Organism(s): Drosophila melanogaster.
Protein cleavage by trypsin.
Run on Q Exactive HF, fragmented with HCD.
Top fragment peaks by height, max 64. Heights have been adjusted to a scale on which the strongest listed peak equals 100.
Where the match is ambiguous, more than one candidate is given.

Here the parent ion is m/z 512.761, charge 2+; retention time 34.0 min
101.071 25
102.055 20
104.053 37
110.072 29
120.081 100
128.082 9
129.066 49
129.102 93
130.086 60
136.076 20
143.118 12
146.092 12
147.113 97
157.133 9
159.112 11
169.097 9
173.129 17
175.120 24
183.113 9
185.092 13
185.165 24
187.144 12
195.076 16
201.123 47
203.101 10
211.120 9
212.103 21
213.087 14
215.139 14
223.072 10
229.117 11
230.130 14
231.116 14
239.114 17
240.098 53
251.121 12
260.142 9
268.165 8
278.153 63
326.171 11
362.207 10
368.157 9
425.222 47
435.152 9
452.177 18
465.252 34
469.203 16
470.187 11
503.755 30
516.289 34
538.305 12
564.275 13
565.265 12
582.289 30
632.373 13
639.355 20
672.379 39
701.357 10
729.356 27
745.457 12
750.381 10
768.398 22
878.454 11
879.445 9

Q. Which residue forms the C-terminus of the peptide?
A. Lysine, i.e. K.

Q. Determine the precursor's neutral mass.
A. The m/z less the proton mass (1.00728), all multiplied by 2, is 1023.507 Da.

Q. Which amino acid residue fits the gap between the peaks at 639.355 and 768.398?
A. A residue mass of 129.043, that of glutamate (E), matches the observed gap of 129.043.

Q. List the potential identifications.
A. QQETLFMK - 0.99

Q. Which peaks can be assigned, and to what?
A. 120.08 is immonium F; 147.11 is y1+; 129.10 is y1-H2O+; 278.15 is y2+; 130.09 is y1-NH3+; 240.10 is b2-NH3+; 425.22 is y3+; 104.05 is immonium M; 503.76 is precursor-H2O++; 582.29 is b5-H2O+; 729.36 is b6-H2O+; 101.07 is a1+; 768.40 is y6+; 639.36 is y5+; 102.06 is immonium E; 239.11 is b2-H2O+; 469.20 is b4-H2O+; 215.14 is TL internal; 538.31 is y4+; 187.14 is TL-CO internal; 470.19 is b4-NH3+; 362.21 is TLF internal; 750.38 is y6-H2O+; 368.16 is b3-H2O+; 260.14 is y2-H2O+

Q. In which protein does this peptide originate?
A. Protein no-on-transient A (nonA, Q04047), residues 599 to 606 (not unique: other genes encoding it, 1).

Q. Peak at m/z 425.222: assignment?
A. The peak at m/z 425.222 comes from y3+, that is, the last 3 residues (FMK), charge 1+.

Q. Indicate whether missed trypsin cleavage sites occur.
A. Missed sites: 0.

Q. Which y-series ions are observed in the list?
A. y1, y2, y3, y4, y5 and y6.